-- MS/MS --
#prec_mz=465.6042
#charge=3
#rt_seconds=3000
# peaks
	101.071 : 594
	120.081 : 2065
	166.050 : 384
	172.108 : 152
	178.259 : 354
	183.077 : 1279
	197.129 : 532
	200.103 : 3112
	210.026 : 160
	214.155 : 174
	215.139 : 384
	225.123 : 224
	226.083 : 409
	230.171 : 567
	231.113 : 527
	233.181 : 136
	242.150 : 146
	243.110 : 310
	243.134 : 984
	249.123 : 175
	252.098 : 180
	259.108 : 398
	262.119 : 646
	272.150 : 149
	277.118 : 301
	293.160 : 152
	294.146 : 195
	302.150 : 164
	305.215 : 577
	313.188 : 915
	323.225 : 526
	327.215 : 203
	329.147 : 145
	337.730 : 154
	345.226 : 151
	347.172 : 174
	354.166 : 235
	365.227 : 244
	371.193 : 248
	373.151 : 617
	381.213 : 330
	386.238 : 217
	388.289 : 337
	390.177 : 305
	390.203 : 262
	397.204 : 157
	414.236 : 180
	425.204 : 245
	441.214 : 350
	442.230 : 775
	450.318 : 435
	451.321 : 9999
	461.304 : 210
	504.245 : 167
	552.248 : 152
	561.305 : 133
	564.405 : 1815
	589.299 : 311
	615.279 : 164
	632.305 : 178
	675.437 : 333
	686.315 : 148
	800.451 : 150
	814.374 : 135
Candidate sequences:
1. AQLEFNQIK[+304.2071] (99%)
Molecular formula: C57[13C]7H104N14[15N]2O18 | Calculated mass: 1393.7890 Da | Precursor error: +1.3 ppm | Share of listed intensity explained: 75% | Backbone bonds with an ion: 6 of 8 | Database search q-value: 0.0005 | Measured neutral mass: 1393.791 Da | Order not fixed by the main ion series: A1-Q2, N6-Q7
Peak assignments: 451.321 (y1) | 200.103 (b2) | 120.081 (immonium F) | 564.405 (y2) | 183.077 (b2-NH3) | 243.134 (int. LE) | 313.188 (b3) | 442.230 (b4) | 262.119 (int. FN) | 101.071 (immonium Q) | 305.215 (tag ion) | 259.108 (int. EF-H2O) | 215.139 (int. LE-CO) | 675.437 (y3-NH3) | 589.299 (b5) | 243.110 (int. NQ) | 390.177 (int. FNQ) | 277.118 (int. EF) | 390.203 (int. LEF) | 371.193 (int. QLE) | 425.204 (b4-NH3) | 225.123 (int. LE-H2O) | 414.236 (a4) | 249.123 (int. EF-CO) | 214.155 (int. QL-CO) | 504.245 (int. LEFN) | 172.108 (a2) | 686.315 (b6-NH3) | 242.150 (int. QL) | 814.374 (b7-NH3) | 561.305 (a5)

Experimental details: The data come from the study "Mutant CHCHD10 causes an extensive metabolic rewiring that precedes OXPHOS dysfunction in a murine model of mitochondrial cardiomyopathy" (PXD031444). Sample origin: Mus musculus. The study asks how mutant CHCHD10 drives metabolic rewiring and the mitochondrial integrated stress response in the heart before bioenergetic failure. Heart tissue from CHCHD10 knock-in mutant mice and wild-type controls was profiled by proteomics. Sample conditions: material: heart. Digestion of the proteins employed trypsin. The peptide ions were fragmented by HCD; the mass spectrometer was Orbitrap Fusion Lumos.